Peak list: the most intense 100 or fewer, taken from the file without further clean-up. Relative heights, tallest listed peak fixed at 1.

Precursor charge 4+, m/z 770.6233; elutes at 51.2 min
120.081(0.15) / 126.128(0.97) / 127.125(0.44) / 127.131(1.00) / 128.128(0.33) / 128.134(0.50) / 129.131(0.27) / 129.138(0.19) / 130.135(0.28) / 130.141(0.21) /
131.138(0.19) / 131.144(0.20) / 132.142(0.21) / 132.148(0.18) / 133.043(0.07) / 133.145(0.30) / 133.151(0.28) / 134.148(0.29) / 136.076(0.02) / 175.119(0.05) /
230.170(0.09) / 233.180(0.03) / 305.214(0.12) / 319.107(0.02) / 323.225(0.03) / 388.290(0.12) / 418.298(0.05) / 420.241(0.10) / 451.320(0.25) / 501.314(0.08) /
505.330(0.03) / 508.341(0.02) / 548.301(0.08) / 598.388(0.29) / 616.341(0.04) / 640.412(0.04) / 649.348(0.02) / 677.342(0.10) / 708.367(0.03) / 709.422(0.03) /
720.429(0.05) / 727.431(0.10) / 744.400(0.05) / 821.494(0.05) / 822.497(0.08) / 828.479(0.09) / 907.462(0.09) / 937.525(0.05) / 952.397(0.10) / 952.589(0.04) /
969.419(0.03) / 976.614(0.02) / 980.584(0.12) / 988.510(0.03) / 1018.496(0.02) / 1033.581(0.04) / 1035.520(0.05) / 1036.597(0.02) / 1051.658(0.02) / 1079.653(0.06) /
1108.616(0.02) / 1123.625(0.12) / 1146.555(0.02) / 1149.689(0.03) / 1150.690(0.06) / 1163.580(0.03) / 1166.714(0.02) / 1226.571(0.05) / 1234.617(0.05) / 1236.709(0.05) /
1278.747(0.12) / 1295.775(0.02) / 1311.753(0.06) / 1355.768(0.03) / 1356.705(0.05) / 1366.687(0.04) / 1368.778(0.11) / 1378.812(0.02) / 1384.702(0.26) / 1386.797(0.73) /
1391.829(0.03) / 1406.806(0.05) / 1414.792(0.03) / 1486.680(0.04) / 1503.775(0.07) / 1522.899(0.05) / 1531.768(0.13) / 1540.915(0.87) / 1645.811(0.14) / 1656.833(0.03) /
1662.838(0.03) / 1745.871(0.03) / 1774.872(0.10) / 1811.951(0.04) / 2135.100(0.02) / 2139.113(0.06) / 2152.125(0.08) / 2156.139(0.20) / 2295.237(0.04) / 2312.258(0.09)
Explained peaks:
451.320  y1
598.388  y2
727.431  y3
828.479  y4
988.510  y5
420.241  b1
548.301  b2
677.342  b3
952.397  b5
1384.702  b6
1531.768  b7
1645.811  b8
709.422  y3-H2O
1366.687  b6-H2O
649.348  a3
1356.705  a6
1503.775  a7
319.107  int. C[+57.0215]GT
708.367  int. C[+57.0215]DK[+304.2071]
120.081  F immonium
133.043  C(cam) immonium
305.214  intact tag
126.128  reporter ion
127.125  reporter ion
127.131  reporter ion
128.128  reporter ion
128.134  reporter ion
129.131  reporter ion
129.138  reporter ion
130.135  reporter ion
130.141  reporter ion
131.138  reporter ion
131.144  reporter ion
132.142  reporter ion
132.148  reporter ion
133.145  reporter ion
133.151  reporter ion
134.148  reporter ion
Interpretation: [+304.2071]-DQEC[+57.0215]DK[+304.2071]FNQC[+57.0215]GTC[+57.0215]TEFK[+304.2071]
P(correct): 0.99
Lower-ranked matches: none
Mods: a TMTpro tag on the N-terminus, carbamidomethylation on C4, a TMTpro tag on K6, carbamidomethylation on C10, carbamidomethylation on C13 and a TMTpro tag on K17; Elemental formula: C111[13C]21H206N28[15N]6O43S3; Calculated mass: 3078.4667 Da; Bonds covered: 12 of 16; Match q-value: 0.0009; From protein: Cathepsin Z (Ctsz, Q9R1T3); Residues: 163-179; Precursor neutral mass: 3078.464 Da; Residues whose order the peaks leave open: C4-D5, Q9-T12

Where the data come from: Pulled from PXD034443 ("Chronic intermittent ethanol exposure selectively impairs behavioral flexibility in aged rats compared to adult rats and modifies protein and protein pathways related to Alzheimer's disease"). Species: Rattus norvegicus. Experimental condition: material: hippocampus; time: young adult (8 weeks old at start); tmt mix: ethanol gavage and water gavage rats; fraction: 20. For digestion, trypsin was used. Data acquired on Q Exactive HF.